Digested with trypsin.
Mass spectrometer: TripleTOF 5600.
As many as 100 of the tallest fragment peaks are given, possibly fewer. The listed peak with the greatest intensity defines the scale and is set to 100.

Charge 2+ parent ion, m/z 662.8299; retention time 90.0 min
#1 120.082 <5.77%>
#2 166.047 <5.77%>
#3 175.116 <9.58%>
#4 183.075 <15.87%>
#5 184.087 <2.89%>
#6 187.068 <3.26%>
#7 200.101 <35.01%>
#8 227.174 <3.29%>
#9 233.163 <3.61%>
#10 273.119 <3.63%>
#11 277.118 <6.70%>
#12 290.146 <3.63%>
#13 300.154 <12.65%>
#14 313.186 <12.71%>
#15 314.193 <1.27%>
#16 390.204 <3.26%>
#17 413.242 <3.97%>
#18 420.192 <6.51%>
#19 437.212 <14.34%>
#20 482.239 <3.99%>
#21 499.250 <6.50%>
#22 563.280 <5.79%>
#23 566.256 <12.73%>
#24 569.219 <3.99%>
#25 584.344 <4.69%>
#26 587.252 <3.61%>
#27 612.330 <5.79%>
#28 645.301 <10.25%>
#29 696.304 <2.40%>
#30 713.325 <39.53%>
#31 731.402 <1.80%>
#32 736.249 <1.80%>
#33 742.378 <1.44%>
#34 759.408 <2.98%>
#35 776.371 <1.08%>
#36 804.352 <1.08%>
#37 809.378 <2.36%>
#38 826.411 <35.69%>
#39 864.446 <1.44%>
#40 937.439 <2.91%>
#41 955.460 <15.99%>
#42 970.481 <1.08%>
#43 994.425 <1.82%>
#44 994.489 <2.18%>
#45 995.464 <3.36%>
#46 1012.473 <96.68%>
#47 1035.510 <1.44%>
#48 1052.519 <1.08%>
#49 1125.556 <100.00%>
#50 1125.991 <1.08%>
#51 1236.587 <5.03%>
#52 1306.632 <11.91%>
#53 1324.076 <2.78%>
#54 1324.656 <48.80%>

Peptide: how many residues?
11 residues.

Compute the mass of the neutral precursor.
Result 1323.645 Da; calc: (m/z − 1.00728) × 2.

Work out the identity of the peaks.
1125.556: y9, 1012.473: y8, 1324.656: precursor, 713.325: y5, 826.411: y6, 200.101: b2, 955.460: y7, 183.075: b2-NH3, 437.212: y3, 566.256: y4, 313.186: b3, 300.154: LGE internal, 175.116: y1, 277.118: FE internal, 420.192: y3-NH3, 499.250: b5, 563.280: y9²⁺, 612.330: b6, 120.082: Imm-F, 1236.587: y10-NH3, 413.242: LGEI internal, 273.119: y2-NH3, 290.146: y2, 390.204: EIF internal, 759.408: b7, 937.439: y7-H2O, 696.304: y5-NH3, 809.378: y6-NH3, 731.402: a7, 742.378: b7-NH3, 1035.510: b9

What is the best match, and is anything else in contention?
AQLGEIFEFDR (0.99)

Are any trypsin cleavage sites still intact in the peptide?
No.

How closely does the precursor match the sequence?
Since the calculated m/z is 662.8302, the error works out to -0.5 ppm.

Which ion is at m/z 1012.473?
Peak m/z 1012.473 -> y8: the last 8 residues (GEIFEFDR), charge 1+.

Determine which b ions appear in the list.
b2, b3, b5, b6, b7 and b9.